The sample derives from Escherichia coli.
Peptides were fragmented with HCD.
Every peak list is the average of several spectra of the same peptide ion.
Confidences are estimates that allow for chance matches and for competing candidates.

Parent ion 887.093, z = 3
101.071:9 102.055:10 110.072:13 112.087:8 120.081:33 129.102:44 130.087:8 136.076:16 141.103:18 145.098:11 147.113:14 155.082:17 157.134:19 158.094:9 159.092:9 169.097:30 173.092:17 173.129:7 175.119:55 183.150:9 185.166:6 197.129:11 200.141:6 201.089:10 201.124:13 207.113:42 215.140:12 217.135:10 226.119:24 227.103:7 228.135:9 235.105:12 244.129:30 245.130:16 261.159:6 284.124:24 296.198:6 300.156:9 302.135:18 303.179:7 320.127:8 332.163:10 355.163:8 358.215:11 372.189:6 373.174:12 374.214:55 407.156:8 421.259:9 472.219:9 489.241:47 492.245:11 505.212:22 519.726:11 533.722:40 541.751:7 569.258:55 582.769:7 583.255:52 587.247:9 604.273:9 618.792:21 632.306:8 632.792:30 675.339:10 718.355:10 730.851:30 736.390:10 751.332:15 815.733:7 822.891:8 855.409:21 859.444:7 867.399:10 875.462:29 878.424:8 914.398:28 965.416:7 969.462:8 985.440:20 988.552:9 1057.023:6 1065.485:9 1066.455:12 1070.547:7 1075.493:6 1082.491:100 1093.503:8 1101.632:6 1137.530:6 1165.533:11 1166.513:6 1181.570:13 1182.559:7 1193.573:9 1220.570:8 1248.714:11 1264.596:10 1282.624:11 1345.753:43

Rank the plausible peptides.
ATEALAGELDGVVITVPAYFDDAQR with a potassium ion in place of a proton (+37.956 Da); the site is not settled (prob. 99%)

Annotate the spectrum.
- y1+, 175.119
- y2+, 303.179
- y3+, 374.214
- y4+, 489.241
- y4++, 245.130
- y5+, 604.273
- y6+, 751.332
- y7+, 914.398
- y8+, 985.440
- y9+, 1082.491
- y9++, 541.751
- y10+, 1181.570
- y11+, 1282.624
- b2+, 173.092
- b3+, 302.135
- b4+, 373.174
- b11+, 1066.455
- b12+, 1165.533
- b13+, 1264.596
- y1-NH3+, 158.094
- y4-NH3+, 472.219
- y5-NH3+, 587.247
- y9-NH3+, 1065.485
- y10-NH3++, 582.769
- y11-H2O++, 632.792
- b2-H2O+, 155.082
- b3-H2O+, 284.124
- b4-H2O+, 355.163
- a2+, 145.098
- a12+, 1137.530
- int. GEL, 300.156
- int. PAY, 332.163
- immonium Q, 101.071
- immonium E, 102.055
- immonium R-NH3, 112.087
- immonium F, 120.081
- immonium Y, 136.076
- y10+ 13C, 1182.559